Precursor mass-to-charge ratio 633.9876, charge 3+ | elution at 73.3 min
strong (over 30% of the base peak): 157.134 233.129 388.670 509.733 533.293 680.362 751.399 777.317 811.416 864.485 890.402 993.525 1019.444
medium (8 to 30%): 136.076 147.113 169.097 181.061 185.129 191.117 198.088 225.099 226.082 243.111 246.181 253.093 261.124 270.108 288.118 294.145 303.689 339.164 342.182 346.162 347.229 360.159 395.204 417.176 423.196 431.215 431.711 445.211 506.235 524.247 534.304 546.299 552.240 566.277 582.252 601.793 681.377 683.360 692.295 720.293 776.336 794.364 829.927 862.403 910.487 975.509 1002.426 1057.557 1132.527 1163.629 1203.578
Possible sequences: {"QNLEDHGIELAFGETVK": "99%"}
Mods: none | Molecular formula: C83H130N22O29 | Monoisotopic mass: 1898.9374 Da | Explained intensity: 66% | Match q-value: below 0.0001 | Order taken from the database: Q1-N2, L3-H6, G7-I8, G13-E14
Fragment annotation:
147.11,y1
246.18,y2
347.23,y3
533.29,y5
680.36,y6
751.40,y7
864.49,y8
993.53,y9
1163.63,y11
243.11,b2
975.51,y9-18
225.10,b2-18
226.08,b2-17
339.16,b3-17
582.25,b5-18
720.29,b6-17
360.16,b6-18(2+)
776.34,b7-18
777.32,b7-17
388.67,b7-18(2+)
890.40,b8-17
445.21,b8-18(2+)
1019.44,b9-17
509.73,b9-18(2+)
1132.53,b10-17
566.28,b10-18(2+)
601.79,b11-18(2+)
157.13,int. LA-28
185.13,int. LA
253.09,int. DH
270.11,int. GET-18
288.12,int. GET
423.20,int. DHGI

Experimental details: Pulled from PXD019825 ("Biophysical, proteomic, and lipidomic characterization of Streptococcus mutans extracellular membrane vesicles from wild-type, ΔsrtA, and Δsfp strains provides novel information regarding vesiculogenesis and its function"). Material from Streptococcus mutans serotype C was analysed. Experimental condition: material: cytoplasmic membrane; medium: Terleckyj defined medium; genotype: wild type. Digested with trypsin. These spectra were measured on Q Exactive HF.